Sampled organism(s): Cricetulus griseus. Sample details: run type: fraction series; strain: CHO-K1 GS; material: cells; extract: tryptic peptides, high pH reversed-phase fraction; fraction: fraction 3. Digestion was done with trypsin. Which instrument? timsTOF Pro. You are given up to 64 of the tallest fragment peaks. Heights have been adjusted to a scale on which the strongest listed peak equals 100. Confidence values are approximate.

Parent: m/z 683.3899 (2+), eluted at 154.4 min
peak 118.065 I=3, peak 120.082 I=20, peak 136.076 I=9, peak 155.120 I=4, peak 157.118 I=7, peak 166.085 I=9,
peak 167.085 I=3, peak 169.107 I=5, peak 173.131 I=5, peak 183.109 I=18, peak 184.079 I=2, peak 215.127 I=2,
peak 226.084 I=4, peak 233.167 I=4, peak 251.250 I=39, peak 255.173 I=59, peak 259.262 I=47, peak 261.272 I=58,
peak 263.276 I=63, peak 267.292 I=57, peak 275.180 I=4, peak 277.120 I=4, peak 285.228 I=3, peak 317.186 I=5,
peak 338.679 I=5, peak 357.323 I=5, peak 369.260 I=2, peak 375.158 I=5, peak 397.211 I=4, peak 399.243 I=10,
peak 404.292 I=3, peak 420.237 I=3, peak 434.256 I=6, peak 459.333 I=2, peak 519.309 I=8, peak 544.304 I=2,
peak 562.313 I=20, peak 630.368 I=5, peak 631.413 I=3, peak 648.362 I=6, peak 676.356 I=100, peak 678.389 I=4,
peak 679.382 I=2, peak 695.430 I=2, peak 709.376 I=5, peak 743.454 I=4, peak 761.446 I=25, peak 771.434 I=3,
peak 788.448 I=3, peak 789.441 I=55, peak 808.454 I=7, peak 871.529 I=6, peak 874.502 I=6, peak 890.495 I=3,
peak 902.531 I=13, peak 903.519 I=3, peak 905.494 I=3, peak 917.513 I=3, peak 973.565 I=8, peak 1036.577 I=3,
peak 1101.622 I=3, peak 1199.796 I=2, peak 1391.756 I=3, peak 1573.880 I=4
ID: (+304.21)-EQNILAQVF
Estimated confidence: very strong
Calculated mass: 1364.7625 Da
Explained intensity: 34%
Bonds covered: 8 of 8
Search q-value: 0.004
Observed mass: 1364.765 Da
Specificity: one end was not made by the enzyme
Order not fixed by the main ion series: none
Fragment annotation: Imm-F = 120.08, y1+ = 166.09, b1+ = 434.26, b2-H2O+ = 544.30, b2+ = 562.31, a3+ = 648.36, b3+ = 676.36, a4+ = 761.45, b4-H2O+ = 771.43, b4+ = 789.44, b5+ = 902.53, b6+ = 973.57, b7+ = 1101.62